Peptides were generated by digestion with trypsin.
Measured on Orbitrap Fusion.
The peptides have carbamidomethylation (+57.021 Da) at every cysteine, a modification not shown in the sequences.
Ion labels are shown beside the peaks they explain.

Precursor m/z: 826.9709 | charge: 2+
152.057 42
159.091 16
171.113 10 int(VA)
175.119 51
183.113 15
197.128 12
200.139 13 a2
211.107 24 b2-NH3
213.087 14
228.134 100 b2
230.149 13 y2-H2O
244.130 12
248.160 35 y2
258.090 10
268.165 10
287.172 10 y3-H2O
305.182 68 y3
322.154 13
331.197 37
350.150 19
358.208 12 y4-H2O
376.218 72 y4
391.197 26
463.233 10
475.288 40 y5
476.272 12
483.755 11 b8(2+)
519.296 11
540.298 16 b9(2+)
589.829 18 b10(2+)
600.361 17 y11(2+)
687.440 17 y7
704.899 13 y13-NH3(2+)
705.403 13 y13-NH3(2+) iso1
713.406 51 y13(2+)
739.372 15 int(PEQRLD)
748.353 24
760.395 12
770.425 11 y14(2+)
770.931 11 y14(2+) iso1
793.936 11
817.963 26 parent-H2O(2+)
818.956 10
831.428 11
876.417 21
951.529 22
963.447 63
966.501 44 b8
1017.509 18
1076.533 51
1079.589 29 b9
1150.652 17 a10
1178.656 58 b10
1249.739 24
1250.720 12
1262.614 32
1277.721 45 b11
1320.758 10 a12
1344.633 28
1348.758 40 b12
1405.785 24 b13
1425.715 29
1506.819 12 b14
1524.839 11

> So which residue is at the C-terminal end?
Lysine [K].

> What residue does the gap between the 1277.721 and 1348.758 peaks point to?
That is a gap of 71.037, so it matches alanine (A) (residue mass 71.037).

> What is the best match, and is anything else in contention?
LNPEQRLDLVVAGTK
Reliability: 99%

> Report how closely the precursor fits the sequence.
m/z calculated: 826.9701. Resulting error: +0.9 ppm.

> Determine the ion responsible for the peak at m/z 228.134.
m/z 228.134 is labelled b2, which refers to the first 2 residues (LN), charge 1+.

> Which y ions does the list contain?
y2, y3, y4, y5, y7, y11, y13 and y14.